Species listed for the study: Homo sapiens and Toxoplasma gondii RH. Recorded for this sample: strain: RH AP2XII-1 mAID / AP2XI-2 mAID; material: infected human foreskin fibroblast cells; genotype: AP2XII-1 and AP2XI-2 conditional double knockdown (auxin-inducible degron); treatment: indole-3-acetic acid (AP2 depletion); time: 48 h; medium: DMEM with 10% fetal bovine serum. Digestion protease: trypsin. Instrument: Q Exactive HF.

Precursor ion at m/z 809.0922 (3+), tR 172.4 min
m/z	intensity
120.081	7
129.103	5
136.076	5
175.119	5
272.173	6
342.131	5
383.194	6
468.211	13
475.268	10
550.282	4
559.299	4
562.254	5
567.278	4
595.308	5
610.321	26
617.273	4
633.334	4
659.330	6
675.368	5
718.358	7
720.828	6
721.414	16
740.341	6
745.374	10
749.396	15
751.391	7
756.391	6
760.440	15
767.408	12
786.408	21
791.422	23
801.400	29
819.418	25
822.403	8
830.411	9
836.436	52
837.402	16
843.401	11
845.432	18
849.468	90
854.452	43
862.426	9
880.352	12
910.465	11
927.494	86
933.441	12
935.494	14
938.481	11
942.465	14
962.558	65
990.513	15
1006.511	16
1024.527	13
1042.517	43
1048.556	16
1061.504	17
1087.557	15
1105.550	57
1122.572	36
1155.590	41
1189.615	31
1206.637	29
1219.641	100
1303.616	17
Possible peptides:
- QLLHAGFSPPSAPC(cam)LGASSSLSLK (prob. 90%)
Elemental formula: C107H173N29O33S
Monoisotopic mass: 2424.2471 Da
Intensity explained: 51%
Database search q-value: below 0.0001
Observed mass: 2424.255 Da
Stretches of unproven order: Q1-F7, S11-A12, G16-A17, S18-K24
Assignments: y7 at 721.41, y9 at 849.47, y10 at 962.56, y11 at 1122.57, y12 at 1219.64, y12²⁺ at 610.32, y16²⁺ at 786.41, b7 at 767.41, b8 at 854.45, b10 at 1048.56, b12 at 1206.64, y1-H2O at 129.10, y11-NH3 at 1105.55, b4-NH3 at 475.27, b7-H2O at 749.40, b8-H2O at 836.44, b11-H2O²⁺ at 559.30, b12-NH3 at 1189.62, b12-NH3²⁺ at 595.31, F immonium at 120.08